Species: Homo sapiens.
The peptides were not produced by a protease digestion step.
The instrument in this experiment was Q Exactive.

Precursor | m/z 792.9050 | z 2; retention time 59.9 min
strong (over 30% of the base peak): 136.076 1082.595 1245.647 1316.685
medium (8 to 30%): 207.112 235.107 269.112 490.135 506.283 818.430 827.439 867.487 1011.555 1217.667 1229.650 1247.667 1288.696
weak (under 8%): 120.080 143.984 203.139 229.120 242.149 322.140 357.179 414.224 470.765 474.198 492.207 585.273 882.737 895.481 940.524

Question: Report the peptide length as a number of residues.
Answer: 14 residues.

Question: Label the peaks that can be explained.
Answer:
m/z 269.112: y2 +YS
m/z 229.120: b2 +DL
m/z 357.179: b3 +Q
m/z 827.439: b7
m/z 414.224: b7++
m/z 940.524: b8 +I
m/z 470.765: b8++
m/z 1011.555: b9 +A
m/z 506.283: b9++
m/z 1082.595: b10 +A
m/z 1245.647: b11 +Y
m/z 1316.685: b12 +A
m/z 322.140: y3-H2O
m/z 1217.667: a11
m/z 1288.696: a12
m/z 207.112: int. AY-CO
m/z 235.107: int. AY
m/z 242.149: int. LQ
m/z 136.076: immonium Y

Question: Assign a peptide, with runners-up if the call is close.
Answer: DLQQVSRIAAYAYS (98%)